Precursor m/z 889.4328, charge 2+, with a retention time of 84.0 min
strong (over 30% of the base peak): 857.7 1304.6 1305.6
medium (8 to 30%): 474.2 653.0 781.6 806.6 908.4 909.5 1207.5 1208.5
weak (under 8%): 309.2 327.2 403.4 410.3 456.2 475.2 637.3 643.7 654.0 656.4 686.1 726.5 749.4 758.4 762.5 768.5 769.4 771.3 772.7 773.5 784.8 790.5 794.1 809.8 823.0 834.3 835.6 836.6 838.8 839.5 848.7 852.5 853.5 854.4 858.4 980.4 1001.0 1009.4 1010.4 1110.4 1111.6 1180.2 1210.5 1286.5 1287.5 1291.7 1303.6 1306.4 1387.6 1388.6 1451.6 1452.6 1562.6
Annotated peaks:
309.2	b3-H2O
456.2	b4-H2O
474.2	b4
475.2	b4 isotope
637.3	y5
653.0	y12 2+
781.6	y14-H2O 2+
790.5	y14 2+
838.8	y15 2+
908.4	y8
909.5	y8 isotope
1009.4	y9
1010.4	y9 isotope
1110.4	y10
1207.5	y11
1208.5	y11 isotope
1210.5	b12-H2O
1286.5	y12-H2O
1304.6	y12
1305.6	y12 isotope
1451.6	y13
1452.6	y13 isotope
1562.6	y14-NH3
What it could be:
  TPQM(+15.99)PPTTPSSSFFTK(+8.01) (99%)
Elemental formula: C73[13C]6H120N16[15N]2O26S
Error: +1.5 ppm
Matched intensity: 67%
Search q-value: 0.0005
Protein: Gamma-interferon-inducible protein 16 (IFI16, Q16666)
Organism: Homo sapiens
Observed mass: 1776.851 Da

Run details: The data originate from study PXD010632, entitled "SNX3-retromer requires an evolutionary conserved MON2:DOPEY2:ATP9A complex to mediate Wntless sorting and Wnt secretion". The biological source of the sample is Homo sapiens. Conditions of this sample: strain: RPE-1; material: cell lysate; extract: GFP nanotrap immunoprecipitation; silac channels: GFP (light), GFP-SNX3 (medium), GFP-SNX12 (heavy). Protease for the digest: trypsin. Fragment spectra were generated by CID and measured on LTQ Orbitrap Velos. Fragment masses are of low resolution, good to about 0.5 m/z.